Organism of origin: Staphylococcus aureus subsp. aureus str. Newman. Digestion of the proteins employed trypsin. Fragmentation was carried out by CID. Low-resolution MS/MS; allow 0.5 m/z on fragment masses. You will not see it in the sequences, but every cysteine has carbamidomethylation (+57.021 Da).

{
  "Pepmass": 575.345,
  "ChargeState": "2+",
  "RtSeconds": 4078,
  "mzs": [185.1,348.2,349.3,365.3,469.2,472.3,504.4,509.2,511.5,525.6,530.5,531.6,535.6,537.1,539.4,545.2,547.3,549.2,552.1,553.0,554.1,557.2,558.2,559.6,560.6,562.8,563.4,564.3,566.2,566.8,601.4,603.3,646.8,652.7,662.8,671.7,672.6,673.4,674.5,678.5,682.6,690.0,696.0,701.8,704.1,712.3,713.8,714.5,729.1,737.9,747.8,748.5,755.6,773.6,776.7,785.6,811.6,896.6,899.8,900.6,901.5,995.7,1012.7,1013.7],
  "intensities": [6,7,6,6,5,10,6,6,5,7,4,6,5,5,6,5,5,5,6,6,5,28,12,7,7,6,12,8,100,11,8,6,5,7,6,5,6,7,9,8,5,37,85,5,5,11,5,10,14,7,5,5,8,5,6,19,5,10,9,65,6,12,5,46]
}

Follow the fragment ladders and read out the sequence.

A precursor at m/z 575.345 with charge 2+ means a neutral mass of 1148.675 Da.

y series from the C-terminal end, starting value H2O + H+ (19.018):
y? 472.3: +453.3 = an unresolved gap
y? 601.4: +129.1 = E
y? 714.5: +113.1 = L/I
y? 785.6: +71.1 = A
y? 900.6: +115.0 = D
y? 1013.7: +113.1 = L/I
From the final y ion to the whole peptide (MH+): 136.0 = an unresolved gap

With a proton (1.007) as the starting point, the b ladder from the N-terminus reads:
b? 365.3: +364.3 = an unresolved gap
b? 678.5: +313.2 = an unresolved gap
b? 896.6: +218.1 = possibly A + F, or A + M(+15.99), or M + S (order not shown)
b? 995.7: +99.1 = V
MH+ less water exceeds the last b ion by 136.0, corresponding to an unresolved gap

So far the sequence reads {136.0}LDALE{218.1}V{136.0}, with masses in place of the unread parts. Each L may be isoleucine.

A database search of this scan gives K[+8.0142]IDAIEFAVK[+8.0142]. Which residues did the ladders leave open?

136.0: K[+8.0142], 136.109 by calculation
218.1: FA, 218.106 by calculation
136.0: K[+8.0142], 136.109 by calculation
The whole peptide comes to 1148.678 Da, against 1148.675 measured.

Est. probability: 99%
Peak assignments:
* 472.3 = y4
* 601.4 = y5
* 714.5 = y6
* 785.6 = y7
* 900.6 = y8
* 1013.7 = y9
* 365.3 = b3
* 678.5 = b6
* 896.6 = b8
* 995.7 = b9
* 348.2 = b3-NH3
* 566.2 = p-H2O^2
* 901.5 = y8 13C